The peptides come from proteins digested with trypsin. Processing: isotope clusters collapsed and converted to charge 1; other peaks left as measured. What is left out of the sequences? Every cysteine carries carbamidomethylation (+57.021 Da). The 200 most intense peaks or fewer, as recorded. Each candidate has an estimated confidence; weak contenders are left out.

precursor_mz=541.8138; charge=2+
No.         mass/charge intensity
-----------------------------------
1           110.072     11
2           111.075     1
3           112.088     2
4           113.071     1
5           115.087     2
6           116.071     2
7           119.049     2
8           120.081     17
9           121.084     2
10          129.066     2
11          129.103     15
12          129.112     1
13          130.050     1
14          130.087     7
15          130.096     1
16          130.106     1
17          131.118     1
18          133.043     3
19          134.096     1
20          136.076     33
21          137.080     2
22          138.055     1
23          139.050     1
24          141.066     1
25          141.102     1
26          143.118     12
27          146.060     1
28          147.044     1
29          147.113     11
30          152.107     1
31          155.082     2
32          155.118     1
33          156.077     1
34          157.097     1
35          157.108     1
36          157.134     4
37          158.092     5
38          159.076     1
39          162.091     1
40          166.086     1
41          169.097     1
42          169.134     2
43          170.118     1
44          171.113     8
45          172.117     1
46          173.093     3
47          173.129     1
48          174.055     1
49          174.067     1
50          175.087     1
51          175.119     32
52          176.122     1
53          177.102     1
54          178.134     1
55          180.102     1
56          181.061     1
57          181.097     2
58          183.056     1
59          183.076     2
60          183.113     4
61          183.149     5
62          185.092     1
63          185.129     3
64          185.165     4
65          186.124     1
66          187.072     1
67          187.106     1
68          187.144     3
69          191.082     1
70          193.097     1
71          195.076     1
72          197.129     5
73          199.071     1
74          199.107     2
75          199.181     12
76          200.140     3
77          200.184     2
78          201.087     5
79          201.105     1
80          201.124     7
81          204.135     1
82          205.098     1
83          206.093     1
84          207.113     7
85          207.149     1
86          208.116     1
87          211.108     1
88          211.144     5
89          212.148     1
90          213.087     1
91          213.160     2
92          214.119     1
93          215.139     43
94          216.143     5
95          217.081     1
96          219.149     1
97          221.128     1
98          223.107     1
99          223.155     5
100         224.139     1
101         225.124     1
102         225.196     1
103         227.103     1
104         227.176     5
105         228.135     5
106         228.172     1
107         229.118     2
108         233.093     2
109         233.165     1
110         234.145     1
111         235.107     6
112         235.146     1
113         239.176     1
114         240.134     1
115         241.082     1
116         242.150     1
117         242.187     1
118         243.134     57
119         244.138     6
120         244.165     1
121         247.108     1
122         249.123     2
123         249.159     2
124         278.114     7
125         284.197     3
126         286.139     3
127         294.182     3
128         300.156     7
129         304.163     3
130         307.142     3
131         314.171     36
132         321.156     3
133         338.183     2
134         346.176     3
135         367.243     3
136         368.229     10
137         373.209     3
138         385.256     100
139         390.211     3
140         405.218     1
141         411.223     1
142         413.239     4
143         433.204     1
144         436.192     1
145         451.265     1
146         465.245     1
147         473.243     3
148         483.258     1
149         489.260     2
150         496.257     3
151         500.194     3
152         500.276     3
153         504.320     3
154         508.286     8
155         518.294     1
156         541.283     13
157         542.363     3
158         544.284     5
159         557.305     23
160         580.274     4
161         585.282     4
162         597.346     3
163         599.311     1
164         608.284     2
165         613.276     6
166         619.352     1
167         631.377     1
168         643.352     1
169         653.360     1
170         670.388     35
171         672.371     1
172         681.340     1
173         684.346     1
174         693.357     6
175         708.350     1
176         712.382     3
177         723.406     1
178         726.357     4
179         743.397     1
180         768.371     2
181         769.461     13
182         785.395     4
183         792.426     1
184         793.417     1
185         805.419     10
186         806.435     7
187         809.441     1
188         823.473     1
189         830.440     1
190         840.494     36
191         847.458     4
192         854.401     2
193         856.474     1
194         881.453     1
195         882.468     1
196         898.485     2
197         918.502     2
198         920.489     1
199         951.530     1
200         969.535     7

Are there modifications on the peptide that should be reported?
No.

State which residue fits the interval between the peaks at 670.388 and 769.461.
They sit 99.073 apart, and that matches valine (V) (residue mass 99.068).

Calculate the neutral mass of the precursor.
1081.613 Da, i.e. (m/z − 1.00728) × 2.

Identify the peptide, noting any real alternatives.
LEAVLGDPLR - 99%

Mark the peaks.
[(112.088, "imm R-NH3"), (129.112, "imm R"), (143.118, "int AV-CO"), (157.108, "y1-H2O"), (158.092, "y1-NH3"), (171.113, "int AV"), (172.117, "int AV 13C"), (173.093, "int EA-CO"), (175.119, "y1"), (176.122, "y1 13C"), (183.076, "int EA-H2O"), (183.149, "int PL-CO"), (185.092, "int DP-CO"), (185.165, "int VL-CO"), (201.087, "int EA"), (211.144, "int PL"), (212.148, "int PL 13C"), (213.087, "int DP"), (213.160, "int VL"), (215.139, "a2"), (216.143, "a2 13C"), (225.124, "b2-H2O"), (243.134, "b2"), (244.138, "b2 13C"), (284.197, "int AVL"), (286.139, "int LGD"), (300.156, "int EAV"), (314.171, "b3"), (367.243, "y3-H2O"), (368.229, "y3-NH3"), (385.256, "y3"), (413.239, "b4"), (483.258, "y4-NH3"), (557.305, "y5"), (653.360, "y6-NH3"), (670.388, "y6"), (769.461, "y7"), (823.473, "y8-NH3"), (840.494, "y8"), (951.530, "y9-H2O"), (969.535, "y9")]

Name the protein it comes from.
3-hydroxy-3-methylglutaryl coenzyme A reductase (SFRICE_001562, A0A2H1VEX4, Spodoptera frugiperda), residues 426 to 435; the same sequence is also encoded elsewhere (other genes: 1).

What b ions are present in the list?
b2, b3 and b4.

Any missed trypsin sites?
Missed cleavages: none.

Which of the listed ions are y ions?
y1, y3, y5, y6, y7, y8 and y9.